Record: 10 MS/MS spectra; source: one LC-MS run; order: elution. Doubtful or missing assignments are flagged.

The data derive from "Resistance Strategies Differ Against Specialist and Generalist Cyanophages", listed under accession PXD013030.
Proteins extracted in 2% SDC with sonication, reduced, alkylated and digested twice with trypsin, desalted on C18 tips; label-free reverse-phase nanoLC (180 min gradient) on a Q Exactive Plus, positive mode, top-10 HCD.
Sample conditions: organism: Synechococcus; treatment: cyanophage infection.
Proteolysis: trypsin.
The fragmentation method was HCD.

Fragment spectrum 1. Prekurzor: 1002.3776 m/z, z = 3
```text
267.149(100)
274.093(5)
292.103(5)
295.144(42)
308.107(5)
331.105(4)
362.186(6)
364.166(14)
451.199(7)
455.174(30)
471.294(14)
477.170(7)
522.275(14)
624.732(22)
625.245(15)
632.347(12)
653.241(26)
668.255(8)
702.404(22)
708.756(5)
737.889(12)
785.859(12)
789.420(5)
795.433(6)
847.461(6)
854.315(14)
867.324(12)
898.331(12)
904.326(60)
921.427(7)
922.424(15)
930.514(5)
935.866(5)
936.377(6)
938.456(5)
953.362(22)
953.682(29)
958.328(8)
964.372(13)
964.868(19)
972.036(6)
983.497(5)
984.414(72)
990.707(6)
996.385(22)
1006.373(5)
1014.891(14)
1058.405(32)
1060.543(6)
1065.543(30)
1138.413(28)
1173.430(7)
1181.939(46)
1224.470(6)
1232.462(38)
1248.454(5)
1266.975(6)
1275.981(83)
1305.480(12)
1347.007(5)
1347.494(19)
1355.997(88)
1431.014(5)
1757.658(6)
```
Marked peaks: 267.149 -> a2; 1355.997 -> y24++; 1275.981 -> y23++; 904.326 -> y24+++; 1181.939 -> y21++; 295.144 -> b2; 1232.462 -> y22++; 1058.405 -> y19++; 455.174 -> b3; 1138.413 -> y20++; 653.241 -> y11++; 996.385 -> precursor-H2O+++; 964.868 -> y17++ M+1; 1347.494 -> y24-NH3++; 625.245 -> b5-H2O; 854.315 -> y8; 364.166 -> y3; 1014.891 -> y18++; 964.372 -> y17++; 867.324 -> y15++; 1305.480 -> y11; 668.255 -> y6; 1173.430 -> y21-NH3++; 1266.975 -> y23-H2O++; 708.756 -> y12-H2O++; 1347.007 -> y24-H2O++; 1006.373 -> y18-NH3++; 935.866 -> y16++; 308.107 -> int(FC(cam))
Candidates, best first:
  FFC(cam)STSC(cam)STGHANNEPC(cam)H(cam)GEGSC(cam)GC(cam)K	0.50
  FFC(cam)STSC(cam)STGHANNE(cam)PC(cam)HGEGSC(cam)GC(cam)K	0.15
  FFC(cam)STSC(cam)STGH(cam)ANNEPC(cam)HGEGSC(cam)GC(cam)K	0.05
  other	0.30
The peaks do not settle the modification site.
Precursor neutral mass: 3004.111 Da

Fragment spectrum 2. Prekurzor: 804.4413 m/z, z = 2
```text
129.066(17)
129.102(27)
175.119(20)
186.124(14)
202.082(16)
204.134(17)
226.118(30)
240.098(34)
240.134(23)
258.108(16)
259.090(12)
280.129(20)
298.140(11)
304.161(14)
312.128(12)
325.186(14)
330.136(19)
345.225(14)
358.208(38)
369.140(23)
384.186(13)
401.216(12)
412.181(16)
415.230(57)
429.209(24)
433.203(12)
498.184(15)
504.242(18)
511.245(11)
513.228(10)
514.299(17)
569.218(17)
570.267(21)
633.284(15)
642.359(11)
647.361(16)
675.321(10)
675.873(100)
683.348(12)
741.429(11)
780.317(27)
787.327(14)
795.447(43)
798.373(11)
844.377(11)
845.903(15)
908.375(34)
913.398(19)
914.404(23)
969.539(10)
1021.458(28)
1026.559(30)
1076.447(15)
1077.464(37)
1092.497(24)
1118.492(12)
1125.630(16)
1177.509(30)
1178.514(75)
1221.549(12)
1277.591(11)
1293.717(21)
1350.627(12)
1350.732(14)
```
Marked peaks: no assignments
Candidates, best first: none found
Precursor neutral mass: 1606.868 Da

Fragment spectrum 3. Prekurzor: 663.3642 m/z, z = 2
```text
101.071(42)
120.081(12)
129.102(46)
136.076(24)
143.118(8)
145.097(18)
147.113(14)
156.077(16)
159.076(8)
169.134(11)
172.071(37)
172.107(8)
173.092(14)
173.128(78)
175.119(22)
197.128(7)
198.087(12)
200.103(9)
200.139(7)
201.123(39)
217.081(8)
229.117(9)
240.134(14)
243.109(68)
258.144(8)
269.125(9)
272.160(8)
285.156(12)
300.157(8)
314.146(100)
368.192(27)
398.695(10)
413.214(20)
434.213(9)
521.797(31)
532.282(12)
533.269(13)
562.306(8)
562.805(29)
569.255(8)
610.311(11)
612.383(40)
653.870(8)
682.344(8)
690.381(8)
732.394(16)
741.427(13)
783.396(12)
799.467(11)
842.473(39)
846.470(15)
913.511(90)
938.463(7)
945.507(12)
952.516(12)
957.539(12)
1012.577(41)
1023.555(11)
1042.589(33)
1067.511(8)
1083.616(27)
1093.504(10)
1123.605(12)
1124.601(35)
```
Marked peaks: 314.146 -> b3; 913.511 -> y8; 243.109 -> b2; 101.071 -> a1; 1012.577 -> y9; 612.383 -> y5; 842.473 -> y7; 1083.616 -> y10; 175.119 -> y1; 413.214 -> b4; 741.427 -> y6; 285.156 -> int(NAV); 272.160 -> int(VAT)
Candidates, best first:
  (cam)-ANAVATEPILNR	0.70
  other	0.30
Precursor neutral mass: 1324.714 Da

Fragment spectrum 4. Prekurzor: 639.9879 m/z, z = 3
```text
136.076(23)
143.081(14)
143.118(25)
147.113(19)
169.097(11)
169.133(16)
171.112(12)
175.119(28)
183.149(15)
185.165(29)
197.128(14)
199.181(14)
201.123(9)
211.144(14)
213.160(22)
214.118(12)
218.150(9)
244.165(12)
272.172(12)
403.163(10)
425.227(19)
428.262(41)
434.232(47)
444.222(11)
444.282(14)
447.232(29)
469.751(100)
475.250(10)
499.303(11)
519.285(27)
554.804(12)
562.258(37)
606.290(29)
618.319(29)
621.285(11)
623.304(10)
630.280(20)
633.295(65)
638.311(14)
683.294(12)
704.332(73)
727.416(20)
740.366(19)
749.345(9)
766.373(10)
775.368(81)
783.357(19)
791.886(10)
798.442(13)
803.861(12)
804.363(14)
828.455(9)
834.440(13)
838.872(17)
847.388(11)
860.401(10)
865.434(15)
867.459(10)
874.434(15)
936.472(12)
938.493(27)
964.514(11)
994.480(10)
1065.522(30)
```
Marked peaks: 606.290 -> y17+++; 136.076 -> immonium Y; 147.113 -> y1; 169.133 -> a2; 865.434 -> y8; 197.128 -> b2; 804.363 -> y15++ M+1; 803.861 -> y15++; 860.401 -> y16++; 218.150 -> y2; 201.123 -> y2-NH3
Candidates, best first:
  VPLVM(ox)DAGDHNADYLAAK with an M+2 precursor	0.60
  other	0.40
Precursor neutral mass: 1916.942 Da (M+2 peak)

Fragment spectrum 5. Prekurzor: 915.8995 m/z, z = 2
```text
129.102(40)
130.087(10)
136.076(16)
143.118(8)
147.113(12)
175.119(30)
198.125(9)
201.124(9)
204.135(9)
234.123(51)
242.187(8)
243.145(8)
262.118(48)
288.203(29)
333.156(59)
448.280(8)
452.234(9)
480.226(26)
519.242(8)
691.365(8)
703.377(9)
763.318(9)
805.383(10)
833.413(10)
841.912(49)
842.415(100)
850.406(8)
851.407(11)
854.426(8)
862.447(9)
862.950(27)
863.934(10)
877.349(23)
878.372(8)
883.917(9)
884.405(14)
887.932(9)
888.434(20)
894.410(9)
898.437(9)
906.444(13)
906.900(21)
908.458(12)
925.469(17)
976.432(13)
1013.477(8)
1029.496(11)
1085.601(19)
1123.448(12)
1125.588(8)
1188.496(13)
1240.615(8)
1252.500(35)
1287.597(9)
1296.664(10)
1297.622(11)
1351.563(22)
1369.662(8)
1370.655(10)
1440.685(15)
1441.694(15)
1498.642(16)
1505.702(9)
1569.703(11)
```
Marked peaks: 333.156 -> b3; 234.123 -> a2; 262.118 -> b2; 129.102 -> y1-H2O; 1252.500 -> y10; 480.226 -> b4; 877.349 -> y7; 1351.563 -> y11; 906.900 -> precursor-H2O++; 1498.642 -> y12; 976.432 -> y8; 1188.496 -> y10-CH4SO; 1123.448 -> y9; 147.113 -> y1; 1569.703 -> y13; 130.087 -> y1-NH3; 763.318 -> y6; 519.242 -> y4
Candidates, best first:
  (cam)-GFAFVEM(ox)VNDEDEQK	0.70
  other	0.30
Precursor neutral mass: 1829.784 Da

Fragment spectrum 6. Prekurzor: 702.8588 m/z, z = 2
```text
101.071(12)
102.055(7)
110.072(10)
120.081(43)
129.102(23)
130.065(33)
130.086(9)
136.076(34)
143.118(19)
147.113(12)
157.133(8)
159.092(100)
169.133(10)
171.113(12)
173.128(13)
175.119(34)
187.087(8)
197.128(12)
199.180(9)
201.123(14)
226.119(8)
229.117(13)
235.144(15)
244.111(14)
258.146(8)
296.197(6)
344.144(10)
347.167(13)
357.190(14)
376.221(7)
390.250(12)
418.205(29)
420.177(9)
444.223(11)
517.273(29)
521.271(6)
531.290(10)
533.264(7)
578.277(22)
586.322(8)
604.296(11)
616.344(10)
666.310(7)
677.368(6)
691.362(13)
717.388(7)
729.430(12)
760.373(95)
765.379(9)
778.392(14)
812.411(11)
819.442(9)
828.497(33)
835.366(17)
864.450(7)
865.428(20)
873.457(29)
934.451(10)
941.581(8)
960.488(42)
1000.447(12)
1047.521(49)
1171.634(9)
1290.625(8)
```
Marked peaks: 159.092 -> immonium W; 760.373 -> y7; 1047.521 -> y10; 960.488 -> y9; 175.119 -> y1; 418.205 -> y4; 517.273 -> y5; 873.457 -> y8; 143.118 -> a2; 357.190 -> b3; 201.123 -> int(SL); 347.167 -> y3; 173.128 -> int(SL-CO); 171.113 -> b2; 444.223 -> b4; 1290.625 -> y12; 258.146 -> int(SLG)
Candidates, best first:
  LGWSSLGWVAGDR with an M+1 precursor	0.99
Theoretical neutral mass: 1402.6993 Da; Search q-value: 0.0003; Precursor neutral mass: 1403.703 Da (M+1 peak)

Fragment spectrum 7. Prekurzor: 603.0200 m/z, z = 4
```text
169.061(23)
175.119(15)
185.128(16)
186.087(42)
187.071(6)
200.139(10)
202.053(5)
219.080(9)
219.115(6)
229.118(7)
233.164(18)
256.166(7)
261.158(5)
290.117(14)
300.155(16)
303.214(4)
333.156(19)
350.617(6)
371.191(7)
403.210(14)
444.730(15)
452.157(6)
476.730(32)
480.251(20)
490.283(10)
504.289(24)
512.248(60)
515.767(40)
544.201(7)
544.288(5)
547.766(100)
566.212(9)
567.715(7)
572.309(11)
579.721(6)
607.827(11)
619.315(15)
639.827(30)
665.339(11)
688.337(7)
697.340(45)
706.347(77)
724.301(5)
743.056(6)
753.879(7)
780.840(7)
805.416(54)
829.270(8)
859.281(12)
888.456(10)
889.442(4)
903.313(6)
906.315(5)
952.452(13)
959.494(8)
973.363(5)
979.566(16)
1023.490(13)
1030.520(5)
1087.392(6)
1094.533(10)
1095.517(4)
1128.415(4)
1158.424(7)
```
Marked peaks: 547.766 -> y10++; 706.347 -> y6; 512.248 -> y9++; 805.416 -> y7; 697.340 -> y13++; 186.087 -> b2; 515.767 -> y10-CH4SO++; 476.730 -> y8++; 639.827 -> y12++; 504.289 -> y4; 169.061 -> b2-NH3; 480.251 -> y9-CH4SO++; 333.156 -> b3; 233.164 -> int(FI-CO); 185.128 -> int(AL); 300.155 -> int(IDA); 175.119 -> y1; 619.315 -> y5; 444.730 -> y8-CH4SO++; 403.210 -> y7++; 290.117 -> int(AAM(ox)); 952.452 -> y8; 1023.490 -> y9; 665.339 -> y13-CH4SO++; 607.827 -> y12-CH4SO++; 1094.533 -> y10; 888.456 -> y8-CH4SO; 219.080 -> int(AM(ox)); 959.494 -> y9-CH4SO; 371.191 -> int(DALA); 256.166 -> int(ALA); 753.879 -> y14++; 229.118 -> int(ID); 688.337 -> y6-H2O; 187.071 -> int(DA); 903.313 -> b8; 261.158 -> int(FI); 303.214 -> y2
Candidates, best first:
  GQFISTSEIDALAAM(ox)VSDSNKR + an iron(III) ion in place of three protons (+52.911 Da) (site open)	0.90
Precursor neutral mass: 2408.051 Da

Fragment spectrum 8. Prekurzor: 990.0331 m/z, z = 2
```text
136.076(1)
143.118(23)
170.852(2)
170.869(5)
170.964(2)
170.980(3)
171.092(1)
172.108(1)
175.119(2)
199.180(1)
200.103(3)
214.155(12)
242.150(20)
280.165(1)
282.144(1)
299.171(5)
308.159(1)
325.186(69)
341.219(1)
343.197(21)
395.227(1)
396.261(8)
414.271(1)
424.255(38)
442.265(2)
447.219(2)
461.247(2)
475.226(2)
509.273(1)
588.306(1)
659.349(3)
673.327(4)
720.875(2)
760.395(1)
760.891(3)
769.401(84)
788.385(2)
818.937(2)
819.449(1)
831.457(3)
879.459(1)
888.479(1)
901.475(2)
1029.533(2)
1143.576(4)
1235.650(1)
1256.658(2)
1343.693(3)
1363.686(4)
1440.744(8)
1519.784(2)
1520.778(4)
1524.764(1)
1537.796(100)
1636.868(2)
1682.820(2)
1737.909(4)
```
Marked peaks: 1537.796 -> y15; 769.401 -> y15++; 325.186 -> b3-H2O; 424.255 -> b4-H2O; 143.118 -> a1; 343.197 -> b3; 242.150 -> b2; 214.155 -> a2; 1440.744 -> y14; 299.171 -> int(ALN); 1737.909 -> y17; 1520.778 -> y15-NH3; 1143.576 -> y11; 659.349 -> y6; 1343.693 -> y13; 760.891 -> y15-NH3++; 1636.868 -> y16; 175.119 -> y1; 1519.784 -> y15-H2O; 1029.533 -> y10; 720.875 -> y14++; 1256.658 -> y12; 475.226 -> y4; 788.385 -> y7; 818.937 -> y16++; 442.265 -> b4; 901.475 -> y8; 395.227 -> int(TVPP); 414.271 -> a4; 760.395 -> y15-H2O++; 588.306 -> y5; 509.273 -> int(PPSLN); 282.144 -> int(PPS)
Candidates, best first:
  (cam)-IATVPPSLNGALEALNADR	0.70
  other	0.30
Precursor neutral mass: 1978.052 Da

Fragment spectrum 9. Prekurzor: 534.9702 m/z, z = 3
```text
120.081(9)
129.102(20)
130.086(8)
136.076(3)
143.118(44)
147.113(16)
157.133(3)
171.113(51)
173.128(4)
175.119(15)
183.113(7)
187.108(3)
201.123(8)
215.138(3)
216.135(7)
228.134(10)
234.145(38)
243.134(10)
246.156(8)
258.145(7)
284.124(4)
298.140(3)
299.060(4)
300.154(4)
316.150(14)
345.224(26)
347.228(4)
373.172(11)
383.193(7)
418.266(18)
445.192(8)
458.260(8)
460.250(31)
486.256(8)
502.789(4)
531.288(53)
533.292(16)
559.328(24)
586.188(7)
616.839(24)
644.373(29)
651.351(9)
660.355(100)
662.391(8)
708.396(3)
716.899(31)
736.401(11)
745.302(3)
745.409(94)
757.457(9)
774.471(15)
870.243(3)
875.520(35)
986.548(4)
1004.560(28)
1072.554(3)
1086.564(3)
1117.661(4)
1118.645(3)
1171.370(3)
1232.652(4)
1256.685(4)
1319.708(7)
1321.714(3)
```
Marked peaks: no assignments
Candidates, best first: no confident match
Precursor neutral mass: 1601.889 Da

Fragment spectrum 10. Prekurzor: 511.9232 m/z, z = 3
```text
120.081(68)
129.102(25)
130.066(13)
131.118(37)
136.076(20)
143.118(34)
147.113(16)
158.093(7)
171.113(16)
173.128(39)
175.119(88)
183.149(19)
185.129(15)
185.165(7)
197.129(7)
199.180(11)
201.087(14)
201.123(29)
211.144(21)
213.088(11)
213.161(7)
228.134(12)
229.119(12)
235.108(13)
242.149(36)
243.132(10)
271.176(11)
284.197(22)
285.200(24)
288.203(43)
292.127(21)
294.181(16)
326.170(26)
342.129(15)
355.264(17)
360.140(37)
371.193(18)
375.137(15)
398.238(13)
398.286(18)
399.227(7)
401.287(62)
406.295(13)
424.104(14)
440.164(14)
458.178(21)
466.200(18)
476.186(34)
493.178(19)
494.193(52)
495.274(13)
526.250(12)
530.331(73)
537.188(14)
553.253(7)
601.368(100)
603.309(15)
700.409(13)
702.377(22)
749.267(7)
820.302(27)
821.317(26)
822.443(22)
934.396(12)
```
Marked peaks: 601.368 -> y5; 175.119 -> y1; 530.331 -> y4; 401.287 -> y3; 288.203 -> y2; 242.149 -> b2; 820.302 -> b7; 326.170 -> int(LPD); 371.193 -> int(DALA); 537.188 -> b4; 424.104 -> b3; 271.176 -> y2-NH3; 749.267 -> b6; 158.093 -> y1-NH3
Candidates, best first:
  LQELPDALAELLR with an iron(III) ion in place of three protons (+52.911 Da); the site is not settled	0.90
Precursor neutral mass: 1532.748 Da